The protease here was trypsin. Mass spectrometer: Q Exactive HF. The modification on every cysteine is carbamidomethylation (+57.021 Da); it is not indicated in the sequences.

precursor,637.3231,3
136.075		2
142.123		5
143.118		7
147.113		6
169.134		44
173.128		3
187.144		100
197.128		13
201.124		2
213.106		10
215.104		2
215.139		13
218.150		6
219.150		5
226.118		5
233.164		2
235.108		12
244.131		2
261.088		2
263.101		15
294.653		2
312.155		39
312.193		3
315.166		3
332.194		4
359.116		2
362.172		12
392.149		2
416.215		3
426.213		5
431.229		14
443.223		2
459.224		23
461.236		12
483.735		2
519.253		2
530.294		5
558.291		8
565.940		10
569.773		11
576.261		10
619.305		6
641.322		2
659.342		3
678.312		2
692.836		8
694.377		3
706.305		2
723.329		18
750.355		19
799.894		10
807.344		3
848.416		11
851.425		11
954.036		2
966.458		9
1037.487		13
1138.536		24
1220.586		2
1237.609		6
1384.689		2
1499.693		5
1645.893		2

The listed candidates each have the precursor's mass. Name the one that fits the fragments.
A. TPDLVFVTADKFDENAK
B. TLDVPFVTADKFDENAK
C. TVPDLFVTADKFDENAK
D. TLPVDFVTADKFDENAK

D.

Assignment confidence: 0.99
Ions assigned: 147.113 y(1) | 187.144 a(2) | 197.128 b(2)-H2O | 201.124 y(2)-NH3 | 215.104 int VD | 215.139 b(2) | 218.150 y(2) | 235.108 int DF-CO | 244.131 int DK | 263.101 int DF | 312.155 int PVD | 312.193 b(3) | 315.166 y(3)-NH3 | 332.194 y(3) | 362.172 y(6)++ | 416.215 int TADK | 426.213 y(7)++ | 443.223 y(4)-H2O | 459.224 int PVDF | 461.236 y(4) | 483.735 y(8)++ | 519.253 y(9)++ | 558.291 int PVDFV | 569.773 y(10)++ | 576.261 y(5) | 619.305 y(11)++ | 659.342 b(12)-NH3++ | 692.836 y(12)++ | 706.305 y(6)-NH3 | 723.329 y(6) | 750.355 y(13)++ | 799.894 y(14)++ | 848.416 y(15)++ | 851.425 y(7) | 966.458 y(8) | 1037.487 y(9) | 1138.536 y(10) | 1220.586 y(11)-NH3 | 1237.609 y(11) | 1384.689 y(12) | 1499.693 y(13)